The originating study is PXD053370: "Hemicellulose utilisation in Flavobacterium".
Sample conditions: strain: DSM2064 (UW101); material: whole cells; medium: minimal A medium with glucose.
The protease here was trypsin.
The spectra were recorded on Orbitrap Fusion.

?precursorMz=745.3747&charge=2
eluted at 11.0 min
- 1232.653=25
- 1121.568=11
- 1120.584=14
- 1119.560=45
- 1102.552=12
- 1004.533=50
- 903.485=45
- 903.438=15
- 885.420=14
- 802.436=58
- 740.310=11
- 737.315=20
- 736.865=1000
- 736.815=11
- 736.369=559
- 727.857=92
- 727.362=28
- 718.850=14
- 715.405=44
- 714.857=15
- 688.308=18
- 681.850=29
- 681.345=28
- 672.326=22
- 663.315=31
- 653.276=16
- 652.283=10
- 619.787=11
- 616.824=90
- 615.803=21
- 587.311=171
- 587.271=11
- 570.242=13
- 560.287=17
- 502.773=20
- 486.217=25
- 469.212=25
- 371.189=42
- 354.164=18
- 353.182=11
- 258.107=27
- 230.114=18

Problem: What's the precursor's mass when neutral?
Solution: The m/z less the proton mass (1.00728), all multiplied by 2, is 1488.735 Da.

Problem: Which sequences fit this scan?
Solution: {"QEIDTTSKPTGNAK": "99%"}

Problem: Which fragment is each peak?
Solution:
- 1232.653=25 [y12]
- 1121.568=11 [n/a]
- 1120.584=14 [n/a]
- 1119.560=45 [y11]
- 1102.552=12 [n/a]
- 1004.533=50 [y10]
- 903.485=45 [y9]
- 903.438=15 [b8]
- 885.420=14 [b8-H2O]
- 802.436=58 [y8]
- 740.310=11 [n/a]
- 737.315=20 [n/a]
- 736.865=1000 [precursor-NH3++]
- 736.815=11 [n/a]
- 736.369=559 [precursor-H2O++]
- 727.857=92 [n/a]
- 727.362=28 [n/a]
- 718.850=14 [n/a]
- 715.405=44 [y7]
- 714.857=15 [n/a]
- 688.308=18 [b6]
- 681.850=29 [y13++ isotope]
- 681.345=28 [y13++]
- 672.326=22 [b13++]
- 663.315=31 [b13-H2O++]
- 653.276=16 [n/a]
- 652.283=10 [n/a]
- 619.787=11 [n/a]
- 616.824=90 [y12++]
- 615.803=21 [n/a]
- 587.311=171 [y6]
- 587.271=11 [b5]
- 570.242=13 [b5-NH3]
- 560.287=17 [y11++]
- 502.773=20 [y10++]
- 486.217=25 [b4]
- 469.212=25 [n/a]
- 371.189=42 [b3]
- 354.164=18 [b3-NH3]
- 353.182=11 [b3-H2O]
- 258.107=27 [b2]
- 230.114=18 [a2]

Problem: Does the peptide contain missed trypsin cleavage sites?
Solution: It has none.

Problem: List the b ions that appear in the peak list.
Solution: b2, b3, b4, b5, b6, b8 and b13.

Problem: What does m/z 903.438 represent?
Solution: The peak at m/z 903.438 belongs to b8, i.e. the first 8 residues (QEIDTTSK), charge 1+.

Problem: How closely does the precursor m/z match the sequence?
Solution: The theoretical m/z is 745.3783, which gives an error of -4.8 ppm.